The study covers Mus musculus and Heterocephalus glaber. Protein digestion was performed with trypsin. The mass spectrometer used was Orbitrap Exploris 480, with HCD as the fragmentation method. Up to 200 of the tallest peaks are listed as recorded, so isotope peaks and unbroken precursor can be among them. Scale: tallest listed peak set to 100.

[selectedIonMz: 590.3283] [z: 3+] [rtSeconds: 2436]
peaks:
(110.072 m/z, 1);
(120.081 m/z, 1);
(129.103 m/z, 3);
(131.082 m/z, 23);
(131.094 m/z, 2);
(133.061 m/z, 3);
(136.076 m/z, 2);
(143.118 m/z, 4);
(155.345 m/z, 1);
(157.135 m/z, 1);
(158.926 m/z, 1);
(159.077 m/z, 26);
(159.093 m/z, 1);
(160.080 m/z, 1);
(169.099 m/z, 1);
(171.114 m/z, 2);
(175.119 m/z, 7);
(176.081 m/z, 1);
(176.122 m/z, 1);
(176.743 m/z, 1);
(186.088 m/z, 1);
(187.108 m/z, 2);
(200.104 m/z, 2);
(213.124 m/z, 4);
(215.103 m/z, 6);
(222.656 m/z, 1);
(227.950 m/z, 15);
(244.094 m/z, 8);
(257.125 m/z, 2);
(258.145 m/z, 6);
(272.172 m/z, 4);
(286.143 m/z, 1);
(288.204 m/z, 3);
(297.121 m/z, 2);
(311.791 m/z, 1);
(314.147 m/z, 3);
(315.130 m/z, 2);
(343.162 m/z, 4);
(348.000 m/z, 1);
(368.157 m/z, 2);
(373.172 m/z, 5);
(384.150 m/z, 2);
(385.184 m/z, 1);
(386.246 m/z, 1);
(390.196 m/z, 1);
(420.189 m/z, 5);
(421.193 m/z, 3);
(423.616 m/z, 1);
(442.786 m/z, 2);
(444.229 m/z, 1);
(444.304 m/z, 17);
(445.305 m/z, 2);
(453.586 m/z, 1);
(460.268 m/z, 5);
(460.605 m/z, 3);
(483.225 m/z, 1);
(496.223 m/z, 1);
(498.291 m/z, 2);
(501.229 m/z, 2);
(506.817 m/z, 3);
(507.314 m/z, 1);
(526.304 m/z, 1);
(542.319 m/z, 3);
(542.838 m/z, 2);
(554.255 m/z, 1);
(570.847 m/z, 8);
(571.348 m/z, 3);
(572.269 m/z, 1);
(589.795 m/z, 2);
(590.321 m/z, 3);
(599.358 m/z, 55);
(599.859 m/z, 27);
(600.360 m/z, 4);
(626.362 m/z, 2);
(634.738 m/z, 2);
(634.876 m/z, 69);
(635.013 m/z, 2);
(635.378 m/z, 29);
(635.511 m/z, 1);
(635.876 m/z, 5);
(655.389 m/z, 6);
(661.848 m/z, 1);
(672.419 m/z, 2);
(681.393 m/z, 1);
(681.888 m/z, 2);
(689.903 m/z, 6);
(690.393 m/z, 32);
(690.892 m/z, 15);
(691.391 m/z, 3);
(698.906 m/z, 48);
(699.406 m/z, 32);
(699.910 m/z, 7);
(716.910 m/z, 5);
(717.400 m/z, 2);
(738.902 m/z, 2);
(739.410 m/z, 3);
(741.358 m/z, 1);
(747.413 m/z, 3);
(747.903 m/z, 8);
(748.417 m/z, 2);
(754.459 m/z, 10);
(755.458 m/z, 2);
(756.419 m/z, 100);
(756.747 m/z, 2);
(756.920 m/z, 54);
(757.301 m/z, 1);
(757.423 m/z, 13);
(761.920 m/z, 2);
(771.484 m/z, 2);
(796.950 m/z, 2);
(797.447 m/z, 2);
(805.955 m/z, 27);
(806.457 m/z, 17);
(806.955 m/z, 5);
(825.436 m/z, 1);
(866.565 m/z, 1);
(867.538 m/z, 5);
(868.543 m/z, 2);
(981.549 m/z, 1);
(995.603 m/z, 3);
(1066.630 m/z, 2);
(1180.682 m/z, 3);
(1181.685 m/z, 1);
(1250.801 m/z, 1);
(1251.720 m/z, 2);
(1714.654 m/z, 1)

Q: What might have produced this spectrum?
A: SAVDQAGGAQIVIDRLR (0.99)

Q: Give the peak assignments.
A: 131.08 = a2 | 143.12 = int. AV-CO | 159.08 = b2 | 160.08 = b2 iso1 | 171.11 = int. AV | 175.12 = y1 | 176.12 = y1 iso1 | 186.09 = int. AGG | 187.11 = int. VD-CO | 200.10 = int. QA | 215.10 = int. VD | 222.66 = y3++ | 244.09 = int. DQ | 257.13 = int. QAG | 258.15 = b3 | 288.20 = y2 | 314.15 = int. QAGG | 315.13 = int. DQA | 343.16 = int. VDQ | 373.17 = b4 | 386.25 = y6++ | 442.79 = y7++ | 444.30 = y3 | 445.31 = y3 iso1 | 483.23 = b5-H2O | 501.23 = b5 | 506.82 = y8++ | 507.31 = y8++ iso1 | 554.26 = b6-H2O | 570.85 = y10++ | 571.35 = y10++ iso1 | 572.27 = b6 | 599.36 = y11++ | 599.86 = y11++ iso1 | 600.36 = y11++ iso2 | 626.36 = y12-NH3++ | 634.88 = y12++ | 635.38 = y12++ iso1 | 635.88 = y12++ iso2 | 655.39 = y5-NH3 | 672.42 = y5 | 689.90 = y13-H2O++ | 690.39 = y13-NH3++ | 690.89 = y13-NH3++ iso1 | 691.39 = y13-NH3++ iso2 | 698.91 = y13++ | 699.41 = y13++ iso1 | 699.91 = y13++ iso2 | 747.41 = y14-H2O++ | 747.90 = y14-NH3++ | 754.46 = y6-NH3 | 755.46 = y6-NH3 iso1 | 756.42 = y14++ | 756.92 = y14++ iso1 | 757.42 = y14++ iso2 | 771.48 = y6 | 796.95 = y15-H2O++ | 797.45 = y15-H2O++ iso1 | 805.96 = y15++ | 806.46 = y15++ iso1 | 806.96 = y15++ iso2 | 866.57 = y7-H2O | 867.54 = y7-NH3 | 868.54 = y7-NH3 iso1 | 995.60 = y8-NH3 | 1066.63 = y9-NH3 | 1180.68 = y11-NH3 | 1181.69 = y11-NH3 iso1 | 1251.72 = y12-NH3

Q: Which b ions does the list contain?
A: b2, b3, b4, b5 and b6.

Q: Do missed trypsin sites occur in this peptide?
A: Cleavage did not occur after R15; the total is 1.